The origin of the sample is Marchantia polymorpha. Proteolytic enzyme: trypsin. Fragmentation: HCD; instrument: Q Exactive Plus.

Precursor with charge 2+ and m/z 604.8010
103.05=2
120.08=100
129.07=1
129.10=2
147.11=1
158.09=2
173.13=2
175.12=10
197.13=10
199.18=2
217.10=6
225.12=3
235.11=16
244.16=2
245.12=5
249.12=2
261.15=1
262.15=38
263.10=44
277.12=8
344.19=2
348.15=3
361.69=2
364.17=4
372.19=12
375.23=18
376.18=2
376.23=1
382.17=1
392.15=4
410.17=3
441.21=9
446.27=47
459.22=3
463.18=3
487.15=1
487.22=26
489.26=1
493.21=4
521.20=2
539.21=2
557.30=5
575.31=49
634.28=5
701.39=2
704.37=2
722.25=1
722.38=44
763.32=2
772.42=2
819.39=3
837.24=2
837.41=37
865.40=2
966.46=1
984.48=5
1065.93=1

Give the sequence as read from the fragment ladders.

In neutral form, the 2+ precursor at m/z 604.8010 has a mass of 1207.587 Da.

y ions, from the C-terminus, starting at water plus a proton (19.018):
y1 175.12: +156.10 = R
y2 262.15: +87.03 = S
y3 375.23: +113.08 = L/I
y4 446.27: +71.04 = A
y5 575.31: +129.04 = E
y6 722.38: +147.07 = F
y7 837.41: +115.03 = D
y8 984.48: +147.07 = F
The whole peptide (MH+) lies 224.11 above the last y ion, matching a stretch that the mass alone does not identify

b series, read from the N-terminus, starting from a proton (1.007):
b(n) 225.12: +224.11 = a stretch that the mass alone does not identify
b(n) 372.19: +147.07 = F
b(n) 487.22: +115.03 = D
b(n) 634.28: +147.06 = F
b(n) 763.32: +129.04 = E

Putting the steps together: [224.11 Da]FDFEALSR. This is not a full sequence. L = Leu or Ile.

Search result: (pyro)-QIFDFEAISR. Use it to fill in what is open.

Gap 224.11 -> (pyro)-QI (224.116)
The whole peptide comes to 1207.587 Da, against 1207.587 measured.

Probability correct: 0.99
Marked peaks: 120.08 is Imm-F, 158.09 is y1-NH3, 175.12 is y1, 197.13 is a2, 225.12 is b2, 235.11 is FD-CO internal, 245.12 is y2-NH3, 249.12 is FE-CO internal, 262.15 is y2, 263.10 is FD internal, 277.12 is FE internal, 344.19 is a3, 348.15 is FEA internal, 361.69 is y6(2+), 372.19 is b3, 375.23 is y3, 376.18 is IFD internal, 392.15 is DFE internal, 410.17 is FDF internal, 446.27 is y4, 459.22 is a4, 463.18 is DFEA internal, 487.22 is b4, 539.21 is FDFE internal, 557.30 is y5-H2O, 575.31 is y5, 634.28 is b5, 704.37 is y6-H2O, 722.38 is y6, 763.32 is b6, 819.39 is y7-H2O, 837.41 is y7, 966.46 is y8-H2O, 984.48 is y8